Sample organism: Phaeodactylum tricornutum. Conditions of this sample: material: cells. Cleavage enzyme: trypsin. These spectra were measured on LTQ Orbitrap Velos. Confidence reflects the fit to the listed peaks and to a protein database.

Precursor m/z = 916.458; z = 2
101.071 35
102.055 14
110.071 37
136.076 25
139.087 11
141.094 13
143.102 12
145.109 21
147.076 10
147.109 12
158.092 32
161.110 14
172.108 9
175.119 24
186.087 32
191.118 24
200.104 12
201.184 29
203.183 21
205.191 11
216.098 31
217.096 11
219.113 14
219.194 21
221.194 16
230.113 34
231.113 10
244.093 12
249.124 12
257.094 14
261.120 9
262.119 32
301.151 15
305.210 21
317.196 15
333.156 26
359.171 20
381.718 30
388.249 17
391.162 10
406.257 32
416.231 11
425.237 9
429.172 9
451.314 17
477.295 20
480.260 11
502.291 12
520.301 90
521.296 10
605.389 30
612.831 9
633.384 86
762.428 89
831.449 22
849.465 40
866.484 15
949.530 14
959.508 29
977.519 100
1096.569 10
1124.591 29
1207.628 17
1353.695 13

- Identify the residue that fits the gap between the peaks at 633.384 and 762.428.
  The difference is 129.044, which corresponds to glutamate (E), residue mass 129.043.

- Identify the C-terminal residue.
  Glycine (G)

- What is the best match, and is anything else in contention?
  [+304.2054]-TNIESQFTQAFNAG
Confidence: very strong, 99%

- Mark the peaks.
  101.071 -> imm(Q) | 102.055 -> imm(E) | 147.076 -> y2 | 158.092 -> int. NA-CO | 172.108 -> int. QA-CO | 186.087 -> int. NA | 191.118 -> int. AF-CO | 200.104 -> int. QA | 216.098 -> int. SQ | 219.113 -> int. AF | 230.113 -> int. TQ | 231.113 -> int. FT-H2O | 244.093 -> y3-NH3 | 249.124 -> int. FT | 261.120 -> y3 | 262.119 -> int. FN | 301.151 -> int. TQA | 305.210 -> whole tag | 333.156 -> int. AFN | 391.162 -> y4-NH3 | 406.257 -> b1 | 502.291 -> b2-H2O | 520.301 -> b2 | 605.389 -> a3 | 633.384 -> b3 | 762.428 -> b4 | 831.449 -> b5-H2O | 849.465 -> b5 | 949.530 -> a6 | 959.508 -> b6-H2O | 977.519 -> b6 | 1124.591 -> b7 | 1207.628 -> b8-H2O | 1353.695 -> b9

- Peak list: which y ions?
  y2 and y3.

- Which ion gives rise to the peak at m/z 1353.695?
  At m/z 1353.695: b9, corresponding to the first 9 residues (TNIESQFTQ), charge 1+.

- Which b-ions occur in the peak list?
  b1, b2, b3, b4, b5, b6, b7 and b9.